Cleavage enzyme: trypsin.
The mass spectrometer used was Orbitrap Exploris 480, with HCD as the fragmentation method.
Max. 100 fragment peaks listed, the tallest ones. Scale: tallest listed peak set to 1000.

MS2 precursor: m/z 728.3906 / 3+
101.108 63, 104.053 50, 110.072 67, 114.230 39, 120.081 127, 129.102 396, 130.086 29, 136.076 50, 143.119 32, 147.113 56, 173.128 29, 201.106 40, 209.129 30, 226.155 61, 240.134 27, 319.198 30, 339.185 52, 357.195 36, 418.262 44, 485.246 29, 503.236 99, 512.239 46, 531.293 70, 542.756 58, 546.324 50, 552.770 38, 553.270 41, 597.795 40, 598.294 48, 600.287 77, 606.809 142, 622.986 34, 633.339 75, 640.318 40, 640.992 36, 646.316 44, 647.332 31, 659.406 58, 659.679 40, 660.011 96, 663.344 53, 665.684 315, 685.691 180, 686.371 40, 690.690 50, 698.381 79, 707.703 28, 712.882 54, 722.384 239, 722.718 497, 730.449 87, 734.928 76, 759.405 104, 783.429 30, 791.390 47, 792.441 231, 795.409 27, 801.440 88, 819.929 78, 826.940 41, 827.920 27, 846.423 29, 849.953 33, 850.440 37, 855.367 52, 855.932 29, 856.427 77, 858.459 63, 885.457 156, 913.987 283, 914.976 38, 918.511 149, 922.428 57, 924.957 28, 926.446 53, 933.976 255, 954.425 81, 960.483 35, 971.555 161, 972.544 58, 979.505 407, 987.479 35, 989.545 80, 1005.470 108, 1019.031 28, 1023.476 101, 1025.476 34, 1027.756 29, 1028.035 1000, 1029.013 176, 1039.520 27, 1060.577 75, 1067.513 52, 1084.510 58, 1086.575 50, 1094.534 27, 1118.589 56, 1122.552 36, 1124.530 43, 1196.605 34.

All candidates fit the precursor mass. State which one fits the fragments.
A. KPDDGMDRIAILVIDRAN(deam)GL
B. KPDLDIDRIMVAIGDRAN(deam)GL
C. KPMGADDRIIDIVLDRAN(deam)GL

It is C, KPMGADDRIIDIVLDRAN(deam)GL.

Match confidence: 90%
Peak annotations:
  101.108 a1
  104.053 imm. M
  209.129 b2-NH3
  226.155 b2
  339.185 b3-H2O
  357.195 b3
  485.246 b5
  531.293 y5
  597.795 b11-H2O++
  598.294 b11-NH3++
  600.287 b6
  606.809 b11++
  646.316 y6
  663.344 b12++
  685.691 y19+++
  712.882 b13++
  722.384 parent-H2O+++
  722.718 parent-NH3+++
  734.928 y13++
  759.405 y7
  783.429 y14-H2O++
  792.441 y14++
  826.940 b15++
  849.953 y15++
  858.459 y8
  885.457 y16++
  913.987 y17++
  971.555 y9
  979.505 y18++
  1019.031 y19-H2O++
  1028.035 y19++
  1086.575 y10